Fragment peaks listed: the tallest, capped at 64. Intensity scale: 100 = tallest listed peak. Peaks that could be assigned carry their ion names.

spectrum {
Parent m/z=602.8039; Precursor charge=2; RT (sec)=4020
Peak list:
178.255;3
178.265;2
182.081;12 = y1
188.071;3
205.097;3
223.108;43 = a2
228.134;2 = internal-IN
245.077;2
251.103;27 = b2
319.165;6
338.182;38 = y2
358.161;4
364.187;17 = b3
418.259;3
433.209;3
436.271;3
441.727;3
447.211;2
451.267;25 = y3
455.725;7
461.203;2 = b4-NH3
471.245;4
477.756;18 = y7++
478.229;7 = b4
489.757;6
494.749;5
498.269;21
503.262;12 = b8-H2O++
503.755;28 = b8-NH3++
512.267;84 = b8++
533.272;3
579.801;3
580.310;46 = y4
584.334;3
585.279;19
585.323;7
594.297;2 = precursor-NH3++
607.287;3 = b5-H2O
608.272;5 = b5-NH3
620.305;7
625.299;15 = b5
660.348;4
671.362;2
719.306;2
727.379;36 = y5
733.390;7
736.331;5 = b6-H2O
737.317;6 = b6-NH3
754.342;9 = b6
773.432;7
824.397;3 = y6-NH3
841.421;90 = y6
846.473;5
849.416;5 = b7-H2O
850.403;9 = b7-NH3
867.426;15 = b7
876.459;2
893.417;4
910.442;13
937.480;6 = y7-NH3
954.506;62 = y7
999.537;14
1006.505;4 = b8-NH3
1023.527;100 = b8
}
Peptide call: SYINFELRY
How sure: 0.99
Elemental formula: C57H81N13O16
Error: +0.7 ppm
Cleavages seen: 7 of 8
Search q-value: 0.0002
Protein match: Crooked neck-like protein 1 (CRNKL1, Q9BZJ0)
Location: 348-356
Neutral mass: 1203.593 Da
Order taken from the database: S1-Y2

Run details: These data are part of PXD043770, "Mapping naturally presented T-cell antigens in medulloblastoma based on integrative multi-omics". Source species: Homo sapiens. Recorded for this sample: material: brain tumor tissue; clinical group: medulloblastoma; extract: HLA class I immunoprecipitation (W6/32). Peptides analyzed as is, no protease digest. Fragmentation was carried out by CID, with Orbitrap Fusion Lumos as the instrument.